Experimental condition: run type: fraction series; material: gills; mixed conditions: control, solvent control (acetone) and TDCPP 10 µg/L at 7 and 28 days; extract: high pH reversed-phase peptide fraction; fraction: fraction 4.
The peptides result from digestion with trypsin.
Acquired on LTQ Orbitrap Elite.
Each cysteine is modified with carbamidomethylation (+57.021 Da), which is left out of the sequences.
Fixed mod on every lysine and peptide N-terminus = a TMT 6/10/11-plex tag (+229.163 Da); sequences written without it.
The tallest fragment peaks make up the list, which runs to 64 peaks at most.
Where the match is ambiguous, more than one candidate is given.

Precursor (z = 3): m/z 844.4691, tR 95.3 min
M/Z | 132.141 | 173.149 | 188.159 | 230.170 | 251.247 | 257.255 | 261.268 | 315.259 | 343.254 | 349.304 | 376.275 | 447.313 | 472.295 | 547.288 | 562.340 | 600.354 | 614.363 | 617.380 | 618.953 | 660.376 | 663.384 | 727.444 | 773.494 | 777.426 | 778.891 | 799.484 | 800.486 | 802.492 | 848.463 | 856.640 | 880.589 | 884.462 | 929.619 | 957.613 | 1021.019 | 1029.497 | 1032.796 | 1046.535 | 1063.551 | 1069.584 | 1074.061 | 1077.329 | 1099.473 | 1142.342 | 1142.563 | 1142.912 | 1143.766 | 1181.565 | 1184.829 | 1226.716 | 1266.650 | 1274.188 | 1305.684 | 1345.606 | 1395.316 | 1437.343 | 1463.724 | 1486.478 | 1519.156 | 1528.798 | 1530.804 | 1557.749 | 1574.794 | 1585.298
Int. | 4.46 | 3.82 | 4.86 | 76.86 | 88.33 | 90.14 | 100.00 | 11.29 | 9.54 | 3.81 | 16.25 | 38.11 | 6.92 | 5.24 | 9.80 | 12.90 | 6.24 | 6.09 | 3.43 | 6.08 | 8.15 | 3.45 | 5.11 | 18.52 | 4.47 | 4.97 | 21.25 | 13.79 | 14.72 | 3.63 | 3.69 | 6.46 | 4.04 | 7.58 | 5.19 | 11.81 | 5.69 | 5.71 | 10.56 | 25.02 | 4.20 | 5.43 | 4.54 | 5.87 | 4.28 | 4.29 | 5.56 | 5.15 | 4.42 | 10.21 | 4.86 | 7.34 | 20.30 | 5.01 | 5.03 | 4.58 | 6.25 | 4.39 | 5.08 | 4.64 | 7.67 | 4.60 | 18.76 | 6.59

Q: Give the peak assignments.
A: 230.170 = whole tag, 315.259 = a1, 343.254 = b1, 376.275 = y1, 447.313 = y2, 472.295 = b2, 562.340 = y3, 600.354 = b3, 663.384 = y4, 777.426 = y5, 778.891 = y13-H2O++, 848.463 = y6, 929.619 = a4, 957.613 = b4, 1046.535 = y8-NH3, 1063.551 = y8, 1226.716 = b7, 1305.684 = y10, 1557.749 = y13-NH3, 1574.794 = y13

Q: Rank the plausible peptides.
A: IEQKPGDLENTANTDAK
Posterior probability: 99%
Lower-ranked matches: none found

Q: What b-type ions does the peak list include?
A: b1, b2, b3, b4 and b7.

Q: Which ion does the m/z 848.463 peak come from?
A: m/z 848.463 is identified as y6, representing the last 6 residues (ANTDAK), charge 1+.

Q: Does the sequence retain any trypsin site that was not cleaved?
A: No site was missed.